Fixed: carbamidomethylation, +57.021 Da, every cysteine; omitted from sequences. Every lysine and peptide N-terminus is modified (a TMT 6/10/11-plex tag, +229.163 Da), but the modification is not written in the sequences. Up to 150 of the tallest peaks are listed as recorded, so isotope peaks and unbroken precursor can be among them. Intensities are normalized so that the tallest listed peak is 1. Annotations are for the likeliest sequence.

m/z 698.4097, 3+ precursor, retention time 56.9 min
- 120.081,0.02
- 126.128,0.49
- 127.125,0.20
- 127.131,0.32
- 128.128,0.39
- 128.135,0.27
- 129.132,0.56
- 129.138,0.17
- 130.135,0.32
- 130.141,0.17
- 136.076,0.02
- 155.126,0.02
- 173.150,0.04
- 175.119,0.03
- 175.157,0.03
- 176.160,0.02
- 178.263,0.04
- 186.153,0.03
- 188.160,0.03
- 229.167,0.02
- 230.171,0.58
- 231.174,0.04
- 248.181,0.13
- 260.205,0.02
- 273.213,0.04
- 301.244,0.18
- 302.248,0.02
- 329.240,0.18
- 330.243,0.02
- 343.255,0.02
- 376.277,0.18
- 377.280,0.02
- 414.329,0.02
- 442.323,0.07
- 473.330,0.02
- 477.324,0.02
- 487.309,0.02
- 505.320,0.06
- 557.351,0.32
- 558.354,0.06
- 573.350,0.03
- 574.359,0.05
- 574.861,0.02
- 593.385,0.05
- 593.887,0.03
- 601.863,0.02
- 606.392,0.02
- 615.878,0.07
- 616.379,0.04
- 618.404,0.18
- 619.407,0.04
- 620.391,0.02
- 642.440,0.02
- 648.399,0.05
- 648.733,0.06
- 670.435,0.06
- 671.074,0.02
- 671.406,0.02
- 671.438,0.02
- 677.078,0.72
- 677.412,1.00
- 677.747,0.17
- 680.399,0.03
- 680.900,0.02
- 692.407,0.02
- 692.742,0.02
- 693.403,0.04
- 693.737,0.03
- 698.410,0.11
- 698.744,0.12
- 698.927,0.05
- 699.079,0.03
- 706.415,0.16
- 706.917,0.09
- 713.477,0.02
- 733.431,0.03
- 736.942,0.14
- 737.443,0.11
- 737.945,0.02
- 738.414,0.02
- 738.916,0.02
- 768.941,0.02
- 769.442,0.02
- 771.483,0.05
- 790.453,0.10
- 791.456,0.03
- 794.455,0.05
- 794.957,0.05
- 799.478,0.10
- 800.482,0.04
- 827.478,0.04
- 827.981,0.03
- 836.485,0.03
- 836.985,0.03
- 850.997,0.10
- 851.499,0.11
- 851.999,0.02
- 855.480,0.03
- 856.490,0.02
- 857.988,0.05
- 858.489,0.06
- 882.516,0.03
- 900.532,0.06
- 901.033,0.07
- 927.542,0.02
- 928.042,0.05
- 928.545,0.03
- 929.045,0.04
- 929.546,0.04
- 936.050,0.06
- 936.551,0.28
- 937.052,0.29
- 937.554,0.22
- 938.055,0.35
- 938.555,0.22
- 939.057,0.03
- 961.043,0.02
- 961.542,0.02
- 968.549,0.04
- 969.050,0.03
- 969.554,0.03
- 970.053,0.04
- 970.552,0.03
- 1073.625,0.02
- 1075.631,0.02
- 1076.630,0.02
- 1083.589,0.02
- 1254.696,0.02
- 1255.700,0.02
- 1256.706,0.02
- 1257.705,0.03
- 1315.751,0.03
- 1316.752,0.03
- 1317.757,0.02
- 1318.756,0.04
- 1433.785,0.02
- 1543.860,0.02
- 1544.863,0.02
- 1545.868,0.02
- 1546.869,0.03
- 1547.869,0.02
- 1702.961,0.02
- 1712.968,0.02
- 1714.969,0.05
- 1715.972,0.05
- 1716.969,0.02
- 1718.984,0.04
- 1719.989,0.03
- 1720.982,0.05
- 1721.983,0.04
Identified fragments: y1 = 376.277 | y2 = 505.320 | y3 = 618.404 | y4 = 733.431 | y5 = 790.453 | y6(2+) = 574.359 | y9(2+) = 768.941 | b1 = 329.240 | b2 = 442.323 | b3 = 557.351 | b4 = 670.435 | b5 = 799.478 | b9(2+) = 738.414 | y2-H2O = 487.309 | y9-CH4SO(2+) = 736.942 | b6-CH4SO = 882.516 | a1 = 301.244 | a2 = 414.329 | a4 = 642.440 | a5 = 771.483 | parent-CH4SO(3+) = 677.078 | parent-H2O(3+) = 692.407 | parent-NH3(3+) = 692.742 | parent(3+) = 698.410 | whole tag = 230.171 | reporter = 126.128 | reporter = 127.125 | reporter = 127.131 | reporter = 128.128 | reporter = 128.135 | reporter = 129.132 | reporter = 129.138 | reporter = 130.135 | reporter = 130.141 | whole tag M+1 = 231.174 | a1 M+1 = 302.248 | b1 M+1 = 330.243 | y1 M+1 = 377.280 | b3 M+1 = 558.354 | y6(2+) M+1 = 574.861 | y3 M+1 = 619.407 | b4 M+1 = 671.438 | parent-CH4SO(3+) M+1 = 677.412 | parent-CH4SO(3+) M+2 = 677.747 | parent(3+) M+1 = 698.744 | parent(3+) M+2 = 699.079 | y9-CH4SO(2+) M+1 = 737.443 | y9-CH4SO(2+) M+2 = 737.945 | b9(2+) M+1 = 738.916 | y9(2+) M+1 = 769.442 | y5 M+1 = 791.456 | b5 M+1 = 800.482
Candidates:
1. VLDLEM[Oxidation]KGDIEK (confident)
Modified residues: oxidation on M6 | Molecular formula: C84[13C]12H164N17[15N]3O28S | Calculated monoisotopic mass: 2092.2058 Da | Share of listed intensity explained: 63% | Backbone bonds with an ion: 11 of 11 | Order not fixed by the main ion series: none

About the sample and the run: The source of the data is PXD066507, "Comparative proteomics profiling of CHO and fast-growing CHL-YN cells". Taxon: Cricetulus griseus. Sample details: tmt channels: CHO-K1-IgG cells, CHL-YN-IgG cells, lung tissue (triplicates); fraction: 12. Cleaved with trypsin. Which instrument and fragmentation? Orbitrap Fusion Lumos and HCD.